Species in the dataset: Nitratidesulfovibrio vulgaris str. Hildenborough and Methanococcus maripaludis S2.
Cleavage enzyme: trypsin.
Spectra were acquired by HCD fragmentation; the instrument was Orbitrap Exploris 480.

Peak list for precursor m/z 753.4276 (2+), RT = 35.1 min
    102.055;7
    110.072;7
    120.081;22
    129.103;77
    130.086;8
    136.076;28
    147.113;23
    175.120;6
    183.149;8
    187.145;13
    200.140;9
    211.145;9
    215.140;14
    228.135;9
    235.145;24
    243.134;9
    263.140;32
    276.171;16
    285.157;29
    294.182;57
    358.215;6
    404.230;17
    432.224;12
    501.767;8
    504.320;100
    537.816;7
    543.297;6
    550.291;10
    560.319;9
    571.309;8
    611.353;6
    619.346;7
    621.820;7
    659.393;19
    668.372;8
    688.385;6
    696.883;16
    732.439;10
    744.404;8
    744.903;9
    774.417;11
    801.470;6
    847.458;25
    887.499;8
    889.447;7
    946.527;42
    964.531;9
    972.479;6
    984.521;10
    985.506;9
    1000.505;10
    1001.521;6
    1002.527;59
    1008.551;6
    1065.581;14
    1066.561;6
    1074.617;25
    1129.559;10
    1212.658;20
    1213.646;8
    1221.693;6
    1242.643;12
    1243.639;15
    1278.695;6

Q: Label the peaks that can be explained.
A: 147.113 y1+; 294.182 y2+; 504.320 y4+; 619.346 y5+; 732.439 y6+; 847.458 y7+; 946.527 y8+; 1074.617 y9+; 537.816 y9++; 1221.693 y10+; 611.353 y10++; 668.372 y11++; 696.883 y12++; 285.157 b3+; 432.224 b4+; 560.319 b5+; 659.393 b6+; 774.417 b7+; 887.499 b8+; 1002.527 b9+; 501.767 b9++; 550.291 b10++; 1212.658 b11+; 129.103 y1-H2O+; 130.086 y1-NH3+; 276.171 y2-H2O+; 543.297 b5-NH3+; 984.521 b9-H2O+; 985.506 b9-NH3+; 404.230 a4+; 744.903 p-NH3++; 183.149 int. PI-CO; 211.145 int. PI; 358.215 int. PIF; 120.081 Imm-F

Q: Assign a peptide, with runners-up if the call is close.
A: IGNFKVDLDPIFK (99%)
Likely co-fragmented peptide: NLNVTYLTAPMIR, 2+, precursor 753.41. Ions: 175.120 y1+; 228.135 b2+; 688.385 y6+; 801.470 y7+; 964.531 y8+; 1065.581 y9+; 1278.695 y11+